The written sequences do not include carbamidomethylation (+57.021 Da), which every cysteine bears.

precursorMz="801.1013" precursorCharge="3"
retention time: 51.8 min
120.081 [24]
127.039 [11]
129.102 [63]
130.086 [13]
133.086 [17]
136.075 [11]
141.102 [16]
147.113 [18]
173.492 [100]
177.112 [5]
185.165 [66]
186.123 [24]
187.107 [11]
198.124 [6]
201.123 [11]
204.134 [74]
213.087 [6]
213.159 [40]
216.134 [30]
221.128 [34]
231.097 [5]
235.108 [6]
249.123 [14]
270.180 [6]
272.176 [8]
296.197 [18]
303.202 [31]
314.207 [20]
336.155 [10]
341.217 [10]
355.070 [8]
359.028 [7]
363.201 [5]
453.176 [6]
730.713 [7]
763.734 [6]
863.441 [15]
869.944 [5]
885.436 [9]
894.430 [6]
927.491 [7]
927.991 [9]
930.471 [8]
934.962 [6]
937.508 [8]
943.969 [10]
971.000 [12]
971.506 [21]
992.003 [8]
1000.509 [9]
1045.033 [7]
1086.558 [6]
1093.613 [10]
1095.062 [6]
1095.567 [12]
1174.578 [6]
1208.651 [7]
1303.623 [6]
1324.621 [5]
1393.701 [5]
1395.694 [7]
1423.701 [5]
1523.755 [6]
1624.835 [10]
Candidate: IVTFSKTSETVDRPFGFSVVGK (0.99)
Mods: none
Theoretical neutral mass: 2400.2689 Da
Error: +5.5 ppm
Share of listed intensity explained: 68%
Bonds covered: 13 of 21
Fragment annotation: y1 at 147.113, y2 at 204.134, y3 at 303.202, y9 at 937.508, y10 at 1093.613, y11 at 1208.651, y15 at 1624.835, y16^2+ at 863.441, y17^2+ at 927.491, y18^2+ at 971.000, y20^2+ at 1095.062, b2 at 213.159, b3 at 314.207, b18^2+ at 1000.509, y1-H2O at 129.102, y1-NH3 at 130.086, y2-H2O at 186.123, y2-NH3 at 187.107, y20-NH3^2+ at 1086.558, b3-H2O at 296.197, b18-NH3^2+ at 992.003, a2 at 185.165, internal SK-H2O at 198.124, internal VT at 201.123, internal ET-H2O at 213.087, internal SK at 216.134, internal TF-CO at 221.128, internal ET at 231.097, internal FS at 235.108, internal TF at 249.123, internal TFS at 336.155, internal FSK at 363.201, F immonium at 120.081, y17^2+ iso1 at 927.991, y18^2+ iso1 at 971.506, y20^2+ iso1 at 1095.567

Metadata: Proteins were subjected to digestion with trypsin. The instrument in this experiment was Orbitrap Fusion; ions were fragmented by HCD.